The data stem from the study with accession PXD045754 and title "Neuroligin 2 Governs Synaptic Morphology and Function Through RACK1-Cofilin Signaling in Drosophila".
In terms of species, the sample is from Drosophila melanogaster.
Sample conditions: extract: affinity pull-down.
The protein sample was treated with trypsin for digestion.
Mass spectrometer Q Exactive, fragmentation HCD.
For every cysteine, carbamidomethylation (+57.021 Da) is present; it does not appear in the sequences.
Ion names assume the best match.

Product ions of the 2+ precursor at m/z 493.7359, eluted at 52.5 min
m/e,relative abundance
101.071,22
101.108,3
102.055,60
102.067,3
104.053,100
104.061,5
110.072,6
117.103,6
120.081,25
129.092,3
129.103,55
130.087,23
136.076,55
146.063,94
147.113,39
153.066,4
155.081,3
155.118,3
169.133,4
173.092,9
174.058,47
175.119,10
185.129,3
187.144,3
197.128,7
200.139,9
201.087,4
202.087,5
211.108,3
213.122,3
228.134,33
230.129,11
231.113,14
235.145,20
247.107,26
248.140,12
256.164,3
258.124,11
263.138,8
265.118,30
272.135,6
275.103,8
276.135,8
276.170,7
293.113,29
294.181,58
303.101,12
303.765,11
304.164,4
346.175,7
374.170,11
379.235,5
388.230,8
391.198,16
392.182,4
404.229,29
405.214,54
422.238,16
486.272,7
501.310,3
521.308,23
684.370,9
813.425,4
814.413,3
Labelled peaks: 101.07 -> immonium Q, 101.11 -> immonium K, 102.06 -> immonium E, 104.05 -> immonium M, 120.08 -> immonium F, 129.10 -> y1-H2O+, 130.09 -> y1-NH3+, 136.08 -> immonium Y, 146.06 -> a1+, 147.11 -> y1+, 174.06 -> b1+, 200.14 -> int VQ-CO, 228.13 -> int VQ, 235.15 -> int YV-CO, 248.14 -> int QF-CO, 263.14 -> int YV, 265.12 -> int EY-CO, 275.10 -> a2+, 276.14 -> int QF, 276.17 -> y2-H2O+, 293.11 -> int EY, 294.18 -> y2+, 303.10 -> b2+, 374.17 -> int EYV-H2O, 391.20 -> int YVQ, 392.18 -> int EYV, 404.23 -> y3-H2O+, 405.21 -> y3-NH3+, 422.24 -> y3+, 521.31 -> y4+, 684.37 -> y5+
Interpretation: (ac)-MEYVQFK, probability 99%
Molecular formula: C46H67N9O13S | Theoretical neutral mass: 985.4579 Da | Precursor mass error: -0.7 ppm | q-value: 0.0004 | From protein: HL08110p (Zasp66, Q9VSN2) | Protein's organism: Drosophila melanogaster | Precursor neutral mass: 985.457 Da | Order not fixed by the main ion series: none